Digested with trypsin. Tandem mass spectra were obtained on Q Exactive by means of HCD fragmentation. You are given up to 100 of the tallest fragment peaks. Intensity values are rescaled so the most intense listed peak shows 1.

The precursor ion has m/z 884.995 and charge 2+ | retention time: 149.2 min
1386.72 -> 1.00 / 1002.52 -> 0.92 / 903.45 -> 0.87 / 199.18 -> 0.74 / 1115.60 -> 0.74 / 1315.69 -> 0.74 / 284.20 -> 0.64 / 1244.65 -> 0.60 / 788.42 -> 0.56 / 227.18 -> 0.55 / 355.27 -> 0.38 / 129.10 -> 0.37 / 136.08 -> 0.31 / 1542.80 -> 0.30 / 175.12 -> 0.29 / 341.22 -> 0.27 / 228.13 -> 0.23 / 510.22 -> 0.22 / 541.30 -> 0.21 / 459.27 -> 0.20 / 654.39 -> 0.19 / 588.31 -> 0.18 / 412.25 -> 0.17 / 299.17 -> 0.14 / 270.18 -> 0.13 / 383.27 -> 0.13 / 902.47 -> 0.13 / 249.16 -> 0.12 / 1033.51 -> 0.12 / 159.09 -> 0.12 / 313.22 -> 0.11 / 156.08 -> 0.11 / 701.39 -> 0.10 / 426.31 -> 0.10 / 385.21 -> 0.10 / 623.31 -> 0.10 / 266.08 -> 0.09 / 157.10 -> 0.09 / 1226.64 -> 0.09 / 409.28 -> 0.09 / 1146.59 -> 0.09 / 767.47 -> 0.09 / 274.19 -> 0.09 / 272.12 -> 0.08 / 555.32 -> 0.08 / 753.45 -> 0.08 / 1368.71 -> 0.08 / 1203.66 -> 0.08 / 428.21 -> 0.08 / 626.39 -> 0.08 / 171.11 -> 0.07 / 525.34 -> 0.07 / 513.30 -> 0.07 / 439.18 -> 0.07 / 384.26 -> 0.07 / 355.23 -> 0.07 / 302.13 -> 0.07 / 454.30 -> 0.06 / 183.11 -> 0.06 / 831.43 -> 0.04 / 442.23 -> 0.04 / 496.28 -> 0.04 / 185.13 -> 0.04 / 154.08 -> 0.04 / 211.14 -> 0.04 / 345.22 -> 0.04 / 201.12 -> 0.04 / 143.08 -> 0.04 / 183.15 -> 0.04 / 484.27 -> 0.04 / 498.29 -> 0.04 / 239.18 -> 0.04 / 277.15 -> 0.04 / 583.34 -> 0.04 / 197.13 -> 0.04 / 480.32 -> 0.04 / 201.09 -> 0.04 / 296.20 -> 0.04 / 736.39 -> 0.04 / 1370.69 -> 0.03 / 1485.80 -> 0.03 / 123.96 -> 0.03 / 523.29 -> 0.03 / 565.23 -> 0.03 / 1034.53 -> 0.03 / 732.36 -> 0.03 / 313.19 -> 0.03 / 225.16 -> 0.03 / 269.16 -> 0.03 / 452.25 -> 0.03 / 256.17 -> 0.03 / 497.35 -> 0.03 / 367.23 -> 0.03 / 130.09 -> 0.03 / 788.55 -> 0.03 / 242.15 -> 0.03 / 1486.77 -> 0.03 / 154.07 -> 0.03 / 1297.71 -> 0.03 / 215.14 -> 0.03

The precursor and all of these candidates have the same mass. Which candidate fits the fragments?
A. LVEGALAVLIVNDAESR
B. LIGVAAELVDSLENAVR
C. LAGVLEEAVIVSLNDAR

The answer is B. Ion types: b and y; matched: 6 for A, 22 for B and 8 for C.

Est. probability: 0.99
Assigned peaks: 175.12: y(1) +R; 274.19: y(2) +V; 345.22: y(3) +A; 459.27: y(4) +N; 588.31: y(5) +E; 701.39: y(6) +L; 788.42: y(7) +S; 903.45: y(8) +D; 1002.52: y(9) +V; 1115.60: y(10) +L; 1244.65: y(11) +E; 1315.69: y(12) +A; 1386.72: y(13) +A; 1485.80: y(14) +V; 1542.80: y(15) +G; 227.18: b(2) +LI; 284.20: b(3) +G; 383.27: b(4) +V; 454.30: b(5) +A; 525.34: b(6) +A; 654.39: b(7) +E; 767.47: b(8) +L; 1226.64: y(11)-H2O; 1368.71: y(13)-H2O; 199.18: a(2); 355.27: a(4); 426.31: a(5); 626.39: a(7); 129.10: internal GV-CO; 143.08: internal AA; 157.10: internal GV; 171.11: internal IG; 183.11: internal SL-H2O; 201.09: internal AE; 201.12: internal SL; 228.13: internal GVA; 242.15: internal VAA; 270.18: internal IGV; 272.12: internal AAE; 299.17: internal GVAA; 302.13: internal VDS; 341.22: internal IGVA; 385.21: internal AAEL; 428.21: internal LENA